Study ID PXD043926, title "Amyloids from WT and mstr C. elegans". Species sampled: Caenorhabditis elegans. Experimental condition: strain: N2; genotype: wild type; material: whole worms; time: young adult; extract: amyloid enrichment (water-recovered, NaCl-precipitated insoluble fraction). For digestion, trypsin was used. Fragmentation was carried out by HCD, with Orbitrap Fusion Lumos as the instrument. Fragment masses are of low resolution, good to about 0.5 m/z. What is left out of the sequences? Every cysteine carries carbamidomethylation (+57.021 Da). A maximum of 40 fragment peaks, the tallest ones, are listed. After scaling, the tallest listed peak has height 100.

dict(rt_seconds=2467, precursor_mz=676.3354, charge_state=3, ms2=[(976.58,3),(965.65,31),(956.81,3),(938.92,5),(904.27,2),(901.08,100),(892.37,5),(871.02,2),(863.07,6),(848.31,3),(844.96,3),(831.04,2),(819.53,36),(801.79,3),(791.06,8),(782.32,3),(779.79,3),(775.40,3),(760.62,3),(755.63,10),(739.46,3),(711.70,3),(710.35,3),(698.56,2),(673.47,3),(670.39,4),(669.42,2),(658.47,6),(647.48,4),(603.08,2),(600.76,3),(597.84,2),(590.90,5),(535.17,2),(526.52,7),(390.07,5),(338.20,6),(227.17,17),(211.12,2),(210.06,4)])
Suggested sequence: PEYGASLEELRALMEYR (prob. 0.98)
Modified residues: none
Chemical formula: C89H139N23O29S
Error: +0.7 ppm
Share of listed intensity explained: 71%
Bonds covered: 8 of 16
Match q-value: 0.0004
From protein: Calcium-transporting ATPase (mca-3, O76832)
Location: 2-18
Taxon: Caenorhabditis elegans
Order taken from the database: S6-E8, L10-E15, Y16-R17
Assigned peaks: b_2 227.17 | y_2 338.20 | b_3 390.07 | y_8(2+) 526.52 | y_9(2+) 590.90 | y_12(2+) 755.63 | y_13(2+) 791.06 | y_14(2+) 819.53 | y_15(2+) 901.08 | y_16(2+) 965.65 | b_9 976.58